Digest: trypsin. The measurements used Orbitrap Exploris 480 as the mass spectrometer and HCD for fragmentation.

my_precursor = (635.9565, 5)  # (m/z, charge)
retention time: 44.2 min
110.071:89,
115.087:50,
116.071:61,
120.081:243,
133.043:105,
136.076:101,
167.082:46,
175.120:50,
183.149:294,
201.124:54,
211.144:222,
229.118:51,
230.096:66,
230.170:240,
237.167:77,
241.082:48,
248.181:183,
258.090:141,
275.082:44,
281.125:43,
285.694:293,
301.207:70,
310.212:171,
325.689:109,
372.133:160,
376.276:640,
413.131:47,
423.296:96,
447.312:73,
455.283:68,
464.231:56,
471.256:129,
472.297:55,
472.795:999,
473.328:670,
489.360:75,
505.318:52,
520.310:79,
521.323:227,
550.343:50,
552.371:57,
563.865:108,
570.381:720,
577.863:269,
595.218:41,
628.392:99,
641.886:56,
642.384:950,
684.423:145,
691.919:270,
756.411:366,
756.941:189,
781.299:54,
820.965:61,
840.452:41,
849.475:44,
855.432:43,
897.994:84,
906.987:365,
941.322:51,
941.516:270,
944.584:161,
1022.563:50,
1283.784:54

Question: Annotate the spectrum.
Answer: 376.276 = y1, 473.328 = y2, 237.167 = y2(2+), 570.381 = y3, 285.694 = y3(2+), 684.423 = y4, 941.516 = y6, 471.256 = y6(2+), 944.584 = b4, 472.795 = b4(2+), 521.323 = b5(2+), 577.863 = b6(2+), 642.384 = b7(2+), 691.919 = b8(2+), 820.965 = b10(2+), 849.475 = b11(2+), 906.987 = b12(2+), 552.371 = y3-H2O, 183.149 = int(PL-CO), 201.124 = int(ID-CO), 211.144 = int(PL), 229.118 = int(ID), 230.096 = int(PC[+57.0215]-CO), 258.090 = int(PC[+57.0215]), 275.082 = int(C[+57.0215]N), 310.212 = int(PIV), 372.133 = int(PC[+57.0215]N), 423.296 = int(PIVL), 133.043 = Imm-C(cam), 230.170 = tag ion

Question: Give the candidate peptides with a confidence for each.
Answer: [+229.1629]-EK[+229.1629]IDPLEVEEGDPIVLPC[+57.0215]NPPK[+229.1629], 99%

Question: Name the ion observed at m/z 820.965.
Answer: The peak at m/z 820.965 is b10(2+): the first 10 residues (EKIDPLEVEE), charge 2+.

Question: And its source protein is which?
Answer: Neural cell adhesion molecule L1-like protein (CHL1, O00533), residues 136 to 157.